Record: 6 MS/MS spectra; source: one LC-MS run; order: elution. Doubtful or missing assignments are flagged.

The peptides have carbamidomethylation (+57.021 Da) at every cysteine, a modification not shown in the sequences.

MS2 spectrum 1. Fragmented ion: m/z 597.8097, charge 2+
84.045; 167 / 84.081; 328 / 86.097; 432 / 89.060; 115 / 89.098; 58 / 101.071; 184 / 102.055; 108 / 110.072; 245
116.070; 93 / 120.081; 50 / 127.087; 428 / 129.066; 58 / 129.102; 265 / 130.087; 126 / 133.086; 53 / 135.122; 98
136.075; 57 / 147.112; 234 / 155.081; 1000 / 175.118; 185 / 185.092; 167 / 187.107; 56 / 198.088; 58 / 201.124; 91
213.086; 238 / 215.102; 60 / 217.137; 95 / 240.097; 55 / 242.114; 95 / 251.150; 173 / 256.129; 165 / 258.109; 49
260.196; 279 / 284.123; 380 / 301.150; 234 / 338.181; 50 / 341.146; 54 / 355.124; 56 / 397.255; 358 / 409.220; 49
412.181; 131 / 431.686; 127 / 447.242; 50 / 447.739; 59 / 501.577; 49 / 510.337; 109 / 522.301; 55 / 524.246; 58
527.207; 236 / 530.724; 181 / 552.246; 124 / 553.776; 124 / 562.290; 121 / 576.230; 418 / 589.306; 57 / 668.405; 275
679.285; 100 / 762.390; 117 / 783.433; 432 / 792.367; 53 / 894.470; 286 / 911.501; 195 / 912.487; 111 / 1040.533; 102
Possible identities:
#1 (+26)-AGEQDASIHLK	0.80
#2 anything else	0.20
Precursor neutral mass: 1193.605 Da
Labelled peaks:
imm E-H2O 84.045
imm K-NH3 84.081
imm L/I 86.097
imm Q 101.071
imm E 102.055
imm H 110.072
a2 127.087
y1-H2O 129.102
y1-NH3 130.087
y1 147.112
b2 155.081
int. SI 201.124
int. EQ-H2O 240.097
int. IH 251.150
a3 256.129
int. EQ 258.109
y2 260.196
b3 284.123
int. SIH 338.181
y3 397.255
int. ASIH 409.220
b4 412.181
y8-H2O++ 447.242
y8-NH3++ 447.739
y4 510.337
b5 527.207
y6 668.405
y7 783.433
y8-NH3 894.470
y9 1040.533

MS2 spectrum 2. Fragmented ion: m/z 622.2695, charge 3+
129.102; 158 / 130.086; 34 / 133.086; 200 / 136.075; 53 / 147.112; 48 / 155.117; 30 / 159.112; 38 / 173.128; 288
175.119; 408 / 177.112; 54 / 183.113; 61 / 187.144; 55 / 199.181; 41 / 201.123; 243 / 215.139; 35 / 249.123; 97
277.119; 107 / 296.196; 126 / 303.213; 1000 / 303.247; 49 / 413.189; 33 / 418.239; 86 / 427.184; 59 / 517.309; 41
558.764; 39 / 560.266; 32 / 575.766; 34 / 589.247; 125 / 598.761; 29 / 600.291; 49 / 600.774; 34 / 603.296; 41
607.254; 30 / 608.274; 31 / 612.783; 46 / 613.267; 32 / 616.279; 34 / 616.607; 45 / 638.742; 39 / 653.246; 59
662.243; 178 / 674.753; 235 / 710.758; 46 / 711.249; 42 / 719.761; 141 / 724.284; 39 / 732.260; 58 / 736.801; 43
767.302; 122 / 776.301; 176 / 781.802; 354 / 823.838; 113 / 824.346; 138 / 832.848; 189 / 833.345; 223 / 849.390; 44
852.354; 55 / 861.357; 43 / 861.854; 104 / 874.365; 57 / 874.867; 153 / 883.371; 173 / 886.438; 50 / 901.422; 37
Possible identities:
#1 VTLLDGSEYGCDVDKR + a calcium ion in place of two protons (+37.947 Da) (site open)	0.90
Precursor neutral mass: 1863.787 Da
Labelled peaks:
imm Y 136.075
a2 173.128
y1 175.119
b2-H2O 183.113
int. TL-CO 187.144
b2 201.123
int. TL 215.139
b3-H2O 296.196
y2 303.213
y3 418.239
y4 517.309
y15+++ 589.247
y11-H2O++ 653.246
y11++ 662.243
y12-H2O++ 710.758
y12-NH3++ 711.249
y12++ 719.761
y13-H2O++ 767.302
y13++ 776.301
y14-H2O++ 823.838
y14-H2O++ 13C 824.346
y14++ 832.848
y14++ 13C 833.345
y7 849.390
y15-H2O++ 874.365
y15-NH3++ 874.867
y15++ 883.371

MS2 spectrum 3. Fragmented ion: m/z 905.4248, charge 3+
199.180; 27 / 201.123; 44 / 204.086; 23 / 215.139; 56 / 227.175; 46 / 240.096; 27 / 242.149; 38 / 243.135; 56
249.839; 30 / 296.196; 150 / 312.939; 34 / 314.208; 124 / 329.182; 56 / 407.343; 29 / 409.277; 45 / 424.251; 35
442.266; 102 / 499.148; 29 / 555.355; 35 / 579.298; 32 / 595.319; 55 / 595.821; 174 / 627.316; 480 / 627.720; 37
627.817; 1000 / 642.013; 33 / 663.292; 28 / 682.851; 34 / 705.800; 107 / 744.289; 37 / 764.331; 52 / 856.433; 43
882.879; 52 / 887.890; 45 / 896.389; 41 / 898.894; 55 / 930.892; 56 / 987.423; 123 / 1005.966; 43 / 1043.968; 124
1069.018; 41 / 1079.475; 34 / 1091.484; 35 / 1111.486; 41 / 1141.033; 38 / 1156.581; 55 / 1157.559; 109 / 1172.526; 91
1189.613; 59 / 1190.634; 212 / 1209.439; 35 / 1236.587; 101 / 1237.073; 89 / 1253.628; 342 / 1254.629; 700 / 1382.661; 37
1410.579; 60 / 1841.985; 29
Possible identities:
#1 IEQGSLILSNVQPSDTMVTQCEAR, carrying a potassium ion in place of a proton (+37.956 Da) at an undetermined site	0.35
#2 anything else	0.65
Precursor neutral mass: 2713.253 Da
Labelled peaks:
a2 215.139
b2 243.135
y5 663.292
y6 764.331
y16++ 930.892
y17++ 987.423
y18++ 1043.968
y19-H2O++ 1091.484
y21++ 1172.526
y22++ 1236.587

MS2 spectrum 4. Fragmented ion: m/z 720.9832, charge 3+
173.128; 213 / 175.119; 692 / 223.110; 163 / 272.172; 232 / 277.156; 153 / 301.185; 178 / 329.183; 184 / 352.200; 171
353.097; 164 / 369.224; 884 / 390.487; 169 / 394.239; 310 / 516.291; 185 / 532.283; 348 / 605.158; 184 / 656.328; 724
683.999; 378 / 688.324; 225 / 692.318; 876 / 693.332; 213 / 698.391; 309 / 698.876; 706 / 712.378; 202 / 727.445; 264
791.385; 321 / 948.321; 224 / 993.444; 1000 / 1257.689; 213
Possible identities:
#1 DGEGACYTSLISDVCYPPR with an M+1 precursor	0.90
Calculated mass: 2158.9300 Da | Bonds covered: 7 of 18 | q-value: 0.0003 | Protein: Reticulon-1 (Rtn1, Q8K0T0) | Precursor neutral mass: 2159.928 Da (M+1 peak) | Order taken from the database: D1-I11, S12-D13
Labelled peaks:
y1 175.119
y2 272.172
y3-NH3 352.200
y3 369.224
y4 532.283
y5 692.318
y6 791.385
y8 993.444

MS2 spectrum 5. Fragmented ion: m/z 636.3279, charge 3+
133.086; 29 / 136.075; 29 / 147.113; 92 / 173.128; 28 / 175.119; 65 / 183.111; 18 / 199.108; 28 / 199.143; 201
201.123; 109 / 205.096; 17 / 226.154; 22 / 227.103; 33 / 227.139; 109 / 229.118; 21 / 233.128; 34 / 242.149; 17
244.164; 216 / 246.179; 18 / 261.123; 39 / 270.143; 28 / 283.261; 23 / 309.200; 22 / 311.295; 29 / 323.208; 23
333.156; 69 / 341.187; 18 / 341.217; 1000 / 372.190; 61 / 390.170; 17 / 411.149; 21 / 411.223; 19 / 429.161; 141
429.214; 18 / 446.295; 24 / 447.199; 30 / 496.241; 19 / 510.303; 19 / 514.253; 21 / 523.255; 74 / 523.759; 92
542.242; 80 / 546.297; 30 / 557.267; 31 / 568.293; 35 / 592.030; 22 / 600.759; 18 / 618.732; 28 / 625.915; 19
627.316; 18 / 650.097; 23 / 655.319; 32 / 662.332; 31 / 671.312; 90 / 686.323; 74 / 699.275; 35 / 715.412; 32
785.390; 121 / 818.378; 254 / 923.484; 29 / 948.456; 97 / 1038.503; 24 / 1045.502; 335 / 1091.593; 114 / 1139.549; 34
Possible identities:
#1 (+26)-EASDIILTDDNFTSIVK	0.40
#2 anything else	0.60
Precursor neutral mass: 1905.962 Da
Labelled peaks:
y1 147.113
a2 199.108
b2 227.103
y2 246.179
b4-H2O 411.149
b4 429.161
y4 446.295
b5 542.242
b6 655.319
y8 923.484
y9 1038.503
y10 1139.549

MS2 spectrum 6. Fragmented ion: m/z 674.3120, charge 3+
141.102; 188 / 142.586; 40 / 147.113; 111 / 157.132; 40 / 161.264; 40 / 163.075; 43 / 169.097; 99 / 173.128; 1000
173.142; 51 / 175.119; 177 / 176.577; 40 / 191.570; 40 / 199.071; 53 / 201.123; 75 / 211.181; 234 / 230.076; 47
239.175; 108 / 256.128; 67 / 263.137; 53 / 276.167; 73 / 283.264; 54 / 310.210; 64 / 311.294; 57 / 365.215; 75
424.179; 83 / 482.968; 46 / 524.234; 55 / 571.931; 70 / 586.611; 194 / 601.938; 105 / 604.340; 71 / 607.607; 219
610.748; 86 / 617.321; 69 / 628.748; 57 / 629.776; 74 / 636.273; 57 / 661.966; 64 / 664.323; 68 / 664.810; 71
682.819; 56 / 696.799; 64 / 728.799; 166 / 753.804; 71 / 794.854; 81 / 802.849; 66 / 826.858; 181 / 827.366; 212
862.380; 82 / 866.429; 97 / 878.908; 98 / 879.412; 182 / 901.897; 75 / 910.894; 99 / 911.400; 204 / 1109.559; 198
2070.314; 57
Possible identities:
#1 SLPASLVEPDFVM(ox)TDFAK, carrying a calcium ion in place of two protons (+37.947 Da) at an undetermined site	0.40
#2 anything else	0.60
Precursor neutral mass: 2019.914 Da
Labelled peaks:
y1 147.113
a2 173.128
b2 201.123
int. PAS 256.128
y3 365.215
y16+++ 607.607
y6-CH4SO 664.323
y14++ 826.858
y14++ 13C 827.366
y15++ 862.380
y16-CH4SO++ 878.908
y16-CH4SO++ 13C 879.412
y16-H2O++ 901.897
y16++ 910.894
y16++ 13C 911.400

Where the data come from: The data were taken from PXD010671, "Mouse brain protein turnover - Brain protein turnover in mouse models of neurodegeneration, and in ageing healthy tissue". The sample was taken from Mus musculus. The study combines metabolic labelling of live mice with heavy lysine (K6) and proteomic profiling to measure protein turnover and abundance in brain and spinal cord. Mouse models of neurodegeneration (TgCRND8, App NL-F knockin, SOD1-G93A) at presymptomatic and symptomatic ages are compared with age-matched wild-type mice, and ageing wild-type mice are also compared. Sample details: medium: heavy lysine (13C6-lysine) diet. enzyme=trypsin. Acquisition: HCD on Q Exactive.